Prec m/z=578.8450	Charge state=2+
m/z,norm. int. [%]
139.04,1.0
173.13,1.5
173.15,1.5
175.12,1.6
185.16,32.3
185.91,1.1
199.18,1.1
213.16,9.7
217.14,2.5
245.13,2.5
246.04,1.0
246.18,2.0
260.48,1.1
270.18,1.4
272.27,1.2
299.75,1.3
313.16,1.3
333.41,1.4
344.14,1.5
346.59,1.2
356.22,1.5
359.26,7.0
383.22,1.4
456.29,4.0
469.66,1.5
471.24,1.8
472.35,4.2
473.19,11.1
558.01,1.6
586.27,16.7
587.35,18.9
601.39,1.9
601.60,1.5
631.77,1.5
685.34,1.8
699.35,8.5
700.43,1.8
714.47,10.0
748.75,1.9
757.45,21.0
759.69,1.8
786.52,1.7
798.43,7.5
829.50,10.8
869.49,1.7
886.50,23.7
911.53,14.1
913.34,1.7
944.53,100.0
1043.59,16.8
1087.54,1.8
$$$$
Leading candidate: LVDDLEILVK
Reliability: 99%
Calculated mass: 1155.6751 Da; Intensity explained: 57%; Precursor neutral mass: 1155.675 Da; Stretches of unproven order: V9-K10
Ions assigned: a2 (185.16), b2 (213.16), y2 (246.18), internal DDL (344.14), internal LEI (356.22), y3 (359.26), internal DLEI (471.24), y4 (472.35), internal DDLE (473.19), y5 (601.39), b6 (685.34), y6 (714.47), y7 (829.50), y8 (944.53), y9 (1043.59)

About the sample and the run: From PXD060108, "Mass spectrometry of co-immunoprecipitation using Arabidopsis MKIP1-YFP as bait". The sample was taken from Arabidopsis thaliana. Conditions of this sample: strain: Col-0; extract: anti-YFP co-immunoprecipitate. Enzyme: trypsin. Instrument: Q Exactive. Note that fragments of known charge are reported as if singly charged.